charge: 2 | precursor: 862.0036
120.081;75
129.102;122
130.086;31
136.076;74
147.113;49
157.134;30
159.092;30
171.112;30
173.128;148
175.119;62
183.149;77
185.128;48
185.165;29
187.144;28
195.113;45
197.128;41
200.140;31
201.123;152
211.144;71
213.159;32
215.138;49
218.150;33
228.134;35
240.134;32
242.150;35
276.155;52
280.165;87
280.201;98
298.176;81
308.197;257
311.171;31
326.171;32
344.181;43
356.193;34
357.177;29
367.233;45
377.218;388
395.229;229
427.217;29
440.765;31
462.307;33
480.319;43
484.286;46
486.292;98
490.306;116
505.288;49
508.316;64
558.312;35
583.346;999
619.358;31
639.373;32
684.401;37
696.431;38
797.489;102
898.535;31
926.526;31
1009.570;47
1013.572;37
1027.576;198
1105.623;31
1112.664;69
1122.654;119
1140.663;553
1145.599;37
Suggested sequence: KQQVVTLTELPPISIG
Match confidence: 0.99
Could also be: none in contention
Chemical formula: C78H135N19O24; Mass error: -0.1 ppm; Bond coverage: 9 of 15; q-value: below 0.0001; Neutral mass: 1721.993 Da; Order not shown by the fragments: K1-V4, P12-I13, S14-G16
Assignments: 171.112: y2-H2O, 173.128: VT-CO internal, 183.149: LP-CO internal, 187.144: TL-CO internal, 195.113: PP internal, 197.128: TL-H2O internal, 200.140: QV-CO internal, 201.123: VT internal, 211.144: LP internal, 215.138: TL internal, 228.134: QV internal, 240.134: b2-NH3, 276.155: y3, 280.165: PIS-H2O internal, 298.176: PIS internal, 308.197: LPP internal, 326.171: LTE-H2O internal, 344.181: LTE internal, 356.193: QQV internal, 395.229: PPIS internal, 440.765: b8-H2O^2+, 484.286: b4, 486.292: y5, 505.288: b9-H2O^2+, 508.316: PPISI internal, 583.346: b5, 619.358: b11^2+, 684.401: b6, 696.431: y7, 797.489: b7, 898.535: b8, 926.526: y9, 1009.570: b9-H2O, 1027.576: b9, 1112.664: a10, 1122.654: b10-H2O, 1140.663: b10

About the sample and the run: The digest was prepared with trypsin. Mass spectrometer: Q Exactive.